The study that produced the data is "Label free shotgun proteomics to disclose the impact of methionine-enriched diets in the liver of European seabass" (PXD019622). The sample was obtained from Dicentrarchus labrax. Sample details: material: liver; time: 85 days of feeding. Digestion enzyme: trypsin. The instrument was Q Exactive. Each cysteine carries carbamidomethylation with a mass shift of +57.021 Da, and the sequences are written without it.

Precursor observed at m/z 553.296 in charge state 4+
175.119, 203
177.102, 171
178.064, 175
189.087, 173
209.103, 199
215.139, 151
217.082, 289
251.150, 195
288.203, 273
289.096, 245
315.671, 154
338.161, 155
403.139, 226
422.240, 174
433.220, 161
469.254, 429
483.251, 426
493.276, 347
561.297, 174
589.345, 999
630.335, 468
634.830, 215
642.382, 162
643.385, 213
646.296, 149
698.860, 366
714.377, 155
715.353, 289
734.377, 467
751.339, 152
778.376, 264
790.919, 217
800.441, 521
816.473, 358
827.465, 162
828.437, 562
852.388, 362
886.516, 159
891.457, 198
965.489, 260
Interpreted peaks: y3+ = 422.24, y4+ = 493.28, y5+ = 630.34, y5++ = 315.67, b3+ = 433.22, b6+ = 715.35, b7+ = 828.44, b8+ = 965.49, b8++ = 483.25, b10++ = 561.30, b11++ = 634.83, b12++ = 698.86, b13++ = 734.38, b14++ = 790.92, a7+ = 800.44, internal-IHAF = 469.25
ID: FERPGQLHVGFQAIHAFQK
Confidence: 0.99
Modifications: none
Monoisotopic mass: 2209.1545 Da
Explained intensity: 47%
Backbone bonds with an ion: 11 of 18
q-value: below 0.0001
Observed mass: 2209.155 Da
Residues whose order the peaks leave open: F1-R3, P4-Q6, V9-G10, F17-K19